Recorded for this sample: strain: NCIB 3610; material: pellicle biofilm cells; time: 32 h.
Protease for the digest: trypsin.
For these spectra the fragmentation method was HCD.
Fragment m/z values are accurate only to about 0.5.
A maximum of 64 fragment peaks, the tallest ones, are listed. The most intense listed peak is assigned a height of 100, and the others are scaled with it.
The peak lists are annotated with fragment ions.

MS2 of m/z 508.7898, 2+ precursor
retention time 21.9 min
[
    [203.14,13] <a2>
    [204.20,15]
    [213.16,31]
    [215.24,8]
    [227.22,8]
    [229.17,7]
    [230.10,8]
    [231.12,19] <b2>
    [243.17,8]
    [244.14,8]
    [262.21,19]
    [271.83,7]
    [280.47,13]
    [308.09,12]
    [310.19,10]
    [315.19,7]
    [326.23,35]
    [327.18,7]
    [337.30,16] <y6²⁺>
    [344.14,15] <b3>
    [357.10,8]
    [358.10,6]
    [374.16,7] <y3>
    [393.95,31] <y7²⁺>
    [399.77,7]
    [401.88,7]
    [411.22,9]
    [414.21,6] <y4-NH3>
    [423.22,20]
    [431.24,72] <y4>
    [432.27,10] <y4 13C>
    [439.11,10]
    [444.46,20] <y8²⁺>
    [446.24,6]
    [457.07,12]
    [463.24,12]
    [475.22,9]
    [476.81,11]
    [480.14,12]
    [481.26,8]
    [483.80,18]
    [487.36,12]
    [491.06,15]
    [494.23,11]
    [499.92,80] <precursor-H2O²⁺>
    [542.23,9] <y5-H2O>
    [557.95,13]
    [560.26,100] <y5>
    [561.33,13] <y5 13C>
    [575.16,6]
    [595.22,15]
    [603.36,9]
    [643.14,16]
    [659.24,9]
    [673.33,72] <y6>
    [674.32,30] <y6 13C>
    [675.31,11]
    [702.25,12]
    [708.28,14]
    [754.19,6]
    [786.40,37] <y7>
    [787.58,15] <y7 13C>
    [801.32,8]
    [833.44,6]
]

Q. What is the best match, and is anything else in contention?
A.
#1 ETLLEGAKR - 0.99

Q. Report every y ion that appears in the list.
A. y3, y4, y5, y6, y7 and y8.

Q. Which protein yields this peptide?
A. Biotin synthase (bioB, P53557), residues 91 to 99.